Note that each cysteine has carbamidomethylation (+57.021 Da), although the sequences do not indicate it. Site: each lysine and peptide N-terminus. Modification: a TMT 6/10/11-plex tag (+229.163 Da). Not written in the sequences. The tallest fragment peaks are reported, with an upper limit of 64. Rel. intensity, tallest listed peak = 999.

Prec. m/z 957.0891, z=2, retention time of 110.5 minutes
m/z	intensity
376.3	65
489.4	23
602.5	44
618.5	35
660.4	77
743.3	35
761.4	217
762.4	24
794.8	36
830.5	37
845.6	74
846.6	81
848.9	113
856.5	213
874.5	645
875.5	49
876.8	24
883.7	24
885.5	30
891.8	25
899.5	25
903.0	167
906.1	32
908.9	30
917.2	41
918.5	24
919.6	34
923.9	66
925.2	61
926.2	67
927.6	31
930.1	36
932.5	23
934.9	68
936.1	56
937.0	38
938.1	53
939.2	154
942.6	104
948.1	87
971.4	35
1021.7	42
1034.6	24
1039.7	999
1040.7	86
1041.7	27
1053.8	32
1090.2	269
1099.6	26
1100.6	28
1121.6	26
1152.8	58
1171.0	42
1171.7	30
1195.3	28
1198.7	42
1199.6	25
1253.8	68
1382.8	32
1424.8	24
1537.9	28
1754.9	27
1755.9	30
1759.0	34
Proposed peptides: {"TSLETLPPGSVLLK": "almost certain, 99%"}
Molecular formula: C82[13C]8H155N17[15N]2O25
Theoretical neutral mass: 1912.1651 Da
Matched intensity: 61%
Cleavages seen: 9 of 13
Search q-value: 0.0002
Observed mass: 1912.164 Da
Fragment annotation:
| m/z | ion |
|---|---|
| 1039.7 | y8 |
| 874.5 | b6 |
| 761.4 | b5 |
| 856.5 | b6-18 |
| 942.6 | y7 |
| 948.1 | parent-18^2+ |
| 1040.7 | y8 13C |
| 846.6 | a6 |
| 660.4 | b4 |
| 845.6 | y6 |
| 1253.8 | y10 |
| 376.3 | y1 |
| 1152.8 | y9 |
| 875.5 | b6 13C |
| 602.5 | y3 |
| 1021.7 | y8-18 |
| 743.3 | b5-18 |
| 971.4 | b7 |
| 1382.8 | y11 |
| 1537.9 | b13 |
| 762.4 | b5 13C |
| 1424.8 | b12 |
| 489.4 | y2 |

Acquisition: Sample species: Homo sapiens. Recorded for this sample: fraction: 17. Protein cleavage by trypsin. The instrument was Orbitrap Fusion Lumos, and the fragmentation method was CID. The fragment scans are low resolution (about ±0.5 m/z).